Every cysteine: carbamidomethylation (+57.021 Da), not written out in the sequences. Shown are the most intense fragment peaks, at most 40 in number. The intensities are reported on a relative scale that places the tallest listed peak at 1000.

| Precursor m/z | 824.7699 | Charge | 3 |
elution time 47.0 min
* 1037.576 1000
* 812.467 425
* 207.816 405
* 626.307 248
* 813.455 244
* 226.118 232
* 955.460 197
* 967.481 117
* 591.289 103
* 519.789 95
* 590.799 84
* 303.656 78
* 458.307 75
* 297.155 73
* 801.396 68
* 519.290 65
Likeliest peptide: ASLAFDHVNPQALAPGAPAADLAVR
Reliability: fairly high
Calculated monoisotopic mass: 2471.2921 Da
Bond coverage: 6 of 24
Order not shown by the fragments: A1-N9, P10-Q11, L13-A14, P15-A17, P18-D21, L22-R25
Explained peaks: {"458.307": "y4", "812.467": "y8", "1037.576": "y11", "519.290": "y11++", "955.460": "b9", "590.799": "b11++", "626.307": "b12++", "226.118": "int. PQ", "297.155": "int. PQA"}

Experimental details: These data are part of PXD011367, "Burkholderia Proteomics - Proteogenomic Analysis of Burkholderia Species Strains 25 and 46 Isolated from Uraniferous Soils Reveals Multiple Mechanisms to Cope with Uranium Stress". Taxonomy: Burkholderia sp. H5.7(2011). Conditions of this sample: strain: SRS-46; genome: SAMN08567954; material: cells; treatment: uranyl nitrate; dose: 1000 µM uranium; time: 1 day; medium: 4 M medium with 0.04% yeast extract. Peptides were produced with trypsin as the protease. The measurements were made on Q Exactive.